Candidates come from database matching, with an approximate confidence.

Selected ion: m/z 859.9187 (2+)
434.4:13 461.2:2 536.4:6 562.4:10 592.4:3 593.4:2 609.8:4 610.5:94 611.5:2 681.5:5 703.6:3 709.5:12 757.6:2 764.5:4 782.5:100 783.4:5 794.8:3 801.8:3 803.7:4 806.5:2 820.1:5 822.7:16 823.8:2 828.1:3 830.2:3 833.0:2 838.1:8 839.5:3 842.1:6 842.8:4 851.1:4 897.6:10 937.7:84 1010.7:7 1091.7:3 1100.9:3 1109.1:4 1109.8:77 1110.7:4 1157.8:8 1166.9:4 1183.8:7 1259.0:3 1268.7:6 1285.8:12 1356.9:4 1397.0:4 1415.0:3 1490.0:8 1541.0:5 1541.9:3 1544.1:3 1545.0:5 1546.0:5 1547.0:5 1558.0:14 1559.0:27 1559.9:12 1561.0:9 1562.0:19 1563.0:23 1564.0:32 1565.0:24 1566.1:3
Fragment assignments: 434.4 b1; 536.4 y4-17; 562.4 b2; 592.4 y5-18; 610.5 y5; 611.5 y5 isotope; 681.5 a3; 709.5 b3; 764.5 y7-18; 782.5 y7; 783.4 y7 isotope; 794.8 a4; 822.7 b4; 823.8 b4 isotope; 851.1 precursor-18^2+; 897.6 y8; 937.7 b5; 1010.7 y9; 1091.7 b7-18; 1109.8 b7; 1110.7 b7 isotope; 1157.8 y10; 1166.9 b8; 1268.7 y11-17; 1285.8 y11; 1356.9 b9; 1545.0 b11; 1546.0 b11 isotope
Best hit: [TMTpro]-EQFLDGDGW[Trp->Kynurenin]TSR
ID confidence: 0.90
Elemental formula: C68[13C]7H112N18[15N]2O26
Mass error: -0.2 ppm
Share of listed intensity explained: 65%
Taxon: Homo sapiens

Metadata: organism=Homo sapiens. Experimental condition: strain: HEK293T; material: cell lysate, soluble fraction after heating; treatment: thermal gradient 42-62 °C (PISA). The protein sample was treated with trypsin for digestion. Instrument: Orbitrap Eclipse, CID. Fragment masses are of low resolution, good to about 0.5 m/z.